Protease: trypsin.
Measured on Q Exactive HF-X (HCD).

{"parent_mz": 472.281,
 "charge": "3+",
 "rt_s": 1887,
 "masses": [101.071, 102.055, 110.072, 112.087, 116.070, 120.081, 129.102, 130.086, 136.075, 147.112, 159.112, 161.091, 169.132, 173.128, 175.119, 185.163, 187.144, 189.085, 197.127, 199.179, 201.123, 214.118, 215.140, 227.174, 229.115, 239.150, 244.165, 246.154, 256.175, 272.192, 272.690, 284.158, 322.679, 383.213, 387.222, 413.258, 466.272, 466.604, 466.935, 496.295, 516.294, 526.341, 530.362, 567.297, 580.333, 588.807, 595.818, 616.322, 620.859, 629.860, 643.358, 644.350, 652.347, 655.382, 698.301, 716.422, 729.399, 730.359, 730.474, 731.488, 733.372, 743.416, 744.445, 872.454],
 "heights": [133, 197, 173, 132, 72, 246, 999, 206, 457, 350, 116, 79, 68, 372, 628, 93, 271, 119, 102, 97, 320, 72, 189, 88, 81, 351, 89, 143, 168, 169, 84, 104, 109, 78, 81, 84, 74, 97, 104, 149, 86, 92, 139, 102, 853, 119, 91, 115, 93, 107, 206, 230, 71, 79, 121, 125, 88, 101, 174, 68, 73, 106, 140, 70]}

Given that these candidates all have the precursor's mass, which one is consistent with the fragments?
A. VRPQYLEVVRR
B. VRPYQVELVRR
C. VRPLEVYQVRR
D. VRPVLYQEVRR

VRPYQVELVRR, candidate B. Matched b and y ions: 6 for A, 10 for B, 4 for C and 4 for D.

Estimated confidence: firm
Marked peaks:
m/z 580.333: y9 2+
m/z 175.119: y1
m/z 136.075: Imm-Y
m/z 239.150: b2-NH3
m/z 120.081: b2-NH3 2+
m/z 644.350: b5
m/z 102.055: Imm-E
m/z 272.192: y4 2+
m/z 256.175: b2
m/z 101.071: Imm-Q
m/z 112.087: Imm-R-NH3
m/z 322.679: b5 2+
m/z 743.416: b6
m/z 466.935: parent-NH3 3+ 13C
m/z 466.604: parent-NH3 3+
m/z 620.859: b10 2+
m/z 526.341: y4-NH3
m/z 516.294: b4
m/z 413.258: y3-NH3
m/z 387.222: y9 3+
m/z 655.382: y5-NH3
m/z 466.272: parent-H2O 3+
m/z 872.454: b7